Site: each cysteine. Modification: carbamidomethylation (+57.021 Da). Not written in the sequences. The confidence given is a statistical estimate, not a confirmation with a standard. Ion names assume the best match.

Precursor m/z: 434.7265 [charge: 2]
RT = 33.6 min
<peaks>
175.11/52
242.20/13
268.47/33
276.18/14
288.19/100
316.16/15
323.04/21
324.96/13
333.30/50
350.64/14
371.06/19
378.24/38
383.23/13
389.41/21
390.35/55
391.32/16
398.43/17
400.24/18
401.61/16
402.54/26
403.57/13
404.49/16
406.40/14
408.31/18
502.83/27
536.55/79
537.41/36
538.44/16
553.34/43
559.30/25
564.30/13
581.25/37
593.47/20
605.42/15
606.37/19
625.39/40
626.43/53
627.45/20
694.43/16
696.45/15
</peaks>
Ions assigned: [(276.18, "y(2) +EK"), (333.30, "y(3) +G"), (581.25, "y(5) +TF"), (694.43, "y(6) +I"), (175.11, "b(2) +SS"), (288.19, "b(3) +I"), (389.41, "b(4) +T"), (536.55, "b(5) +F"), (593.47, "b(6) +G"), (316.16, "y(3)-NH3"), (537.41, "b(5) isotope")]
ID: SSITFGEK, 99%
Mods: none
Formula: C38H61N9O14
Intensity explained: 40%
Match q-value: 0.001

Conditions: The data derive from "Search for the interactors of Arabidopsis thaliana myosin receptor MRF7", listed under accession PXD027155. Sample: Arabidopsis thaliana. Sample conditions: strain: Col-0; material: whole seedlings; genotype: overexpression of GFP-MRF7; treatment: GFP-Trap pull-down; time: 2 weeks; medium: half-strength MS agar; extract: GFP-Trap co-immunoprecipitate, in-gel trypsin digest. The peptides come from proteins digested with trypsin. The peptide ions were fragmented by CID; the mass spectrometer was LTQ Orbitrap Velos. MS2 resolution: low (0.5 m/z tolerance).